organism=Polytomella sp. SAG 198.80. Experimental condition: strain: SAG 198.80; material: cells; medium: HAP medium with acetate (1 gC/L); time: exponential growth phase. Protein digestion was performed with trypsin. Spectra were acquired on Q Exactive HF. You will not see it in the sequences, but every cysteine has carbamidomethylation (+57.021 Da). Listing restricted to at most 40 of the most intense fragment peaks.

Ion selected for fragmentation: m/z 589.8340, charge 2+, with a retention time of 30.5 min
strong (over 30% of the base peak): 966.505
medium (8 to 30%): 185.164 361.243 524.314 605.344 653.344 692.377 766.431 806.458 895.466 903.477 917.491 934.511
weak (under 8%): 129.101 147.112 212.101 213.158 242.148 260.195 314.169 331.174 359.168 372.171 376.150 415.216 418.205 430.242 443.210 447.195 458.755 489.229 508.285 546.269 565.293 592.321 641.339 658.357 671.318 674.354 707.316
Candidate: VIAEIEYTLK
How sure: almost certain
Modified residues: none
Molecular formula: C55H91N11O17
Monoisotopic mass: 1177.6594 Da
Mass error: -5.1 ppm
Bond coverage: 7 of 9
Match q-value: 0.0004
From protein: H(+)-exporting diphosphatase (PPAR00522_LOCUS9440, A0A6U0VPJ2)
Location: 354-363
Residues whose order the peaks leave open: V1-I2, E6-Y7
Ion assignments: 147.112 = y1, 260.195 = y2, 361.243 = y3, 653.344 = y5, 766.431 = y6, 895.466 = y7, 966.505 = y8, 213.158 = b2, 129.101 = y1-18, 185.164 = a2, 314.169 = IAE internal, 372.171 = EIE internal, 443.210 = AEIE internal